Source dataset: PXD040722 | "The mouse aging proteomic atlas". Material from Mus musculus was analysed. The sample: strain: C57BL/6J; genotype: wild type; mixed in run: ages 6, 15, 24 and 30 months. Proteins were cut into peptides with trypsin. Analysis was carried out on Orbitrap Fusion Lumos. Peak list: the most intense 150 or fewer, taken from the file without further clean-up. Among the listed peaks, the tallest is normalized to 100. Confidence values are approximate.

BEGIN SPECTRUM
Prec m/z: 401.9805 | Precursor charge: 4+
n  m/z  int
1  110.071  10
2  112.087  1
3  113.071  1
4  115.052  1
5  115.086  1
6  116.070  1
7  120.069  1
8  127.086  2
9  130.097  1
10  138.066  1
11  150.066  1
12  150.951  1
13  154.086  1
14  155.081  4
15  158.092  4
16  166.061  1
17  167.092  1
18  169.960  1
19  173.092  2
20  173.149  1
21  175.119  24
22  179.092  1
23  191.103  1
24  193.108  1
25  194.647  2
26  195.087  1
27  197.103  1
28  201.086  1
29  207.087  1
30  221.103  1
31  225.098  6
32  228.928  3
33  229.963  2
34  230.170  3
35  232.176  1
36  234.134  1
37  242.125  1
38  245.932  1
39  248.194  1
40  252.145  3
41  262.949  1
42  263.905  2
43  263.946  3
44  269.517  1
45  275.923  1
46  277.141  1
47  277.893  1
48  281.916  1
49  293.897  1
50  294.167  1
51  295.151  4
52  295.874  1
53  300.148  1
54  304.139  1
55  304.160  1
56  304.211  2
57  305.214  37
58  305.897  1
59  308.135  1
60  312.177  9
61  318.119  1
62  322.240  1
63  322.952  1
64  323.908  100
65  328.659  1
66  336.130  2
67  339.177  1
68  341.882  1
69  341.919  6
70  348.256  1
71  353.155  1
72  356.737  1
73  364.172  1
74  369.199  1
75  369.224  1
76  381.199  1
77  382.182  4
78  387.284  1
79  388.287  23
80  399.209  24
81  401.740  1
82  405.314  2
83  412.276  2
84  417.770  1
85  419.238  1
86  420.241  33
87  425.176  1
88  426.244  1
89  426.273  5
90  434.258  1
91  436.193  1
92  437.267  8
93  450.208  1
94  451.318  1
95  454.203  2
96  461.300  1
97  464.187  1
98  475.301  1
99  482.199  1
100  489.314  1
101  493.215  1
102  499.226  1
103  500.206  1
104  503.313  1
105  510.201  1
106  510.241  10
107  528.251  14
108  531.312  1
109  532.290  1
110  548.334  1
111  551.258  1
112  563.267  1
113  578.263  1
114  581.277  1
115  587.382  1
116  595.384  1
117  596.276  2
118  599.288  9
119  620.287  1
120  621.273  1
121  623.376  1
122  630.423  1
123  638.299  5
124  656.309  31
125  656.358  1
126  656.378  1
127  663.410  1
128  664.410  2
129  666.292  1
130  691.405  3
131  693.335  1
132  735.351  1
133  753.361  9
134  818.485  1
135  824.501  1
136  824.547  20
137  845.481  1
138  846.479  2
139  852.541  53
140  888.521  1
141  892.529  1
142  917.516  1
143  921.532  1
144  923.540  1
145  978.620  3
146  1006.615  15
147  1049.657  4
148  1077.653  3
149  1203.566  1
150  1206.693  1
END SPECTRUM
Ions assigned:
m/z 175.12: y(1)
m/z 312.18: y(2)
m/z 399.21: y(3)
m/z 528.25: y(4)
m/z 599.29: y(5)
m/z 300.15: y(5)^2+
m/z 656.31: y(6)
m/z 328.66: y(6)^2+
m/z 753.36: y(7)
m/z 420.24: b(1)
m/z 852.54: b(2)
m/z 475.30: b(3)^2+
m/z 1006.62: b(4)
m/z 1077.65: b(5)
m/z 1206.69: b(6)
m/z 158.09: y(1)-NH3
m/z 294.17: y(2)-H2O
m/z 295.15: y(2)-NH3
m/z 381.20: y(3)-H2O
m/z 382.18: y(3)-NH3
m/z 191.10: y(3)-H2O^2+
m/z 510.24: y(4)-H2O
m/z 581.28: y(5)-H2O
m/z 638.30: y(6)-H2O
m/z 735.35: y(7)-H2O
m/z 417.77: b(2)-H2O^2+
m/z 824.55: a(2)
m/z 978.62: a(4)
m/z 1049.66: a(5)
m/z 127.09: internal PG-CO
m/z 155.08: internal PG
m/z 173.09: internal AE-CO
m/z 197.10: internal SH-CO
m/z 201.09: internal AE
m/z 207.09: internal SH-H2O
m/z 225.10: internal SH
m/z 425.18: internal AESH
m/z 587.38: internal K[TMTpro]PG
m/z 110.07: imm. H
m/z 112.09: imm. R-NH3
m/z 305.21: whole tag
Best hit: [TMTpro]-DK[TMTpro]PGAESHR 0.99
Theoretical neutral mass: 1603.8927 Da
Mass error: +0.1 ppm
Intensity explained: 60%
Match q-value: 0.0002
Protein: Nck-associated protein 1-like (Nckap1l, Q8K1X4)
Location: 659-667
Taxon: Mus musculus
Observed mass: 1603.893 Da
Residues whose order the peaks leave open: none